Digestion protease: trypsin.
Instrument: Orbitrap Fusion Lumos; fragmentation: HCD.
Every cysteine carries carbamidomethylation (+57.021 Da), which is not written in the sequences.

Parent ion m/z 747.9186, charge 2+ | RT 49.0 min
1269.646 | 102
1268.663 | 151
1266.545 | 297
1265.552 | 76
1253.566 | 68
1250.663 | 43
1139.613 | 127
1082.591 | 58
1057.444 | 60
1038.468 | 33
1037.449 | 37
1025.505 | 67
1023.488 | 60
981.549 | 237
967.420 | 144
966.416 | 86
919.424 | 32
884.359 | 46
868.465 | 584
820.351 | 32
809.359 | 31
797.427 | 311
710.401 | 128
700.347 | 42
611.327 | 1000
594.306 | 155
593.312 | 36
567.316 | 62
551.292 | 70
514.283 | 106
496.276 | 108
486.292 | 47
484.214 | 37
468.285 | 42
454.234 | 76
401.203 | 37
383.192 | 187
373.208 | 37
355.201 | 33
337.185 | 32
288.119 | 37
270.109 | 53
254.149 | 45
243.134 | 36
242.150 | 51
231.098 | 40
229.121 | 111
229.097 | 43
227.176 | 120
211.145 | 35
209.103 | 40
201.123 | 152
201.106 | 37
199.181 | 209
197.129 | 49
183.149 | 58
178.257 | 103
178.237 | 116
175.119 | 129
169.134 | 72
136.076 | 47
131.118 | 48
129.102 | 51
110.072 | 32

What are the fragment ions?
175.12 [y1+ +R]; 611.33 [y6+]; 710.40 [y7+ +V]; 797.43 [y8+ +S]; 868.47 [y9+ +A]; 1082.59 [y11+ +TI]; 1139.61 [y12+ +G]; 1268.66 [y13+ +E]; 227.18 [b2+ +IL]; 514.28 [b5+ +EGT]; 594.31 [y6-NH3+]; 496.28 [b5-H2O+]; 199.18 [a2+]; 486.29 [a5+]; 169.13 [internal VP-CO]; 197.13 [internal VP]; 243.13 [internal LE]; 270.11 [internal EGT-H2O]; 288.12 [internal EGT]; 355.20 [internal ASVP]; 373.21 [internal TIAS]; 401.20 [internal LEGT]

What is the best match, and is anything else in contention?
ILEGTIASVPPQGGR
P(correct): 99%

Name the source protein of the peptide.
ATP-dependent Clp protease ATP-binding subunit ClpX (clpX, Q2RL30), residues 211 to 225; number of other genes with the same peptide: 1.